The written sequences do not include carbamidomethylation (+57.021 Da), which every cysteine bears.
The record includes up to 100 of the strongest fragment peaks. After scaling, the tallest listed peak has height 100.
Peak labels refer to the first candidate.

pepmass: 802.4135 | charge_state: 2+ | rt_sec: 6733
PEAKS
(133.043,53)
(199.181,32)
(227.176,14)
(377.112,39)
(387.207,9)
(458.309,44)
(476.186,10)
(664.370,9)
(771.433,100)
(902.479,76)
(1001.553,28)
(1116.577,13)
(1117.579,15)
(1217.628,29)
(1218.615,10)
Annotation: immonium C(cam) at 133.043 | a2 at 199.181 | b2 at 227.176 | internal CTD at 377.112 | b3 at 387.207 | y4 at 458.309 | y7 at 771.433 | y8 at 902.479 | y9 at 1001.553 | y10 at 1116.577 | y10 M+1 at 1117.579 | y11 at 1217.628
Best match: LLCTDVMPTDGLIR
Assignment confidence: high, 99%
Modified residues: only the fixed ones
Elemental formula: C68H118N18O22S2
Error: +0.9 ppm
Explained intensity: 94%
Bonds covered: 7 of 13
Observed mass: 1602.812 Da
Residues the ladder does not order: P8-D10, G11-R14

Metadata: Biological source: Caenorhabditis elegans. Conditions of this sample: material: whole animals, neuronal proteins labelled by TurboID; genotype: pan-neuronal pkc-1(A160E) gain of function; pan-neuronal TurboID; time: young adult; extract: streptavidin-enriched proteins, total peptides. Protein digestion was performed with trypsin. MS2 spectra: HCD, acquired on Q Exactive HF.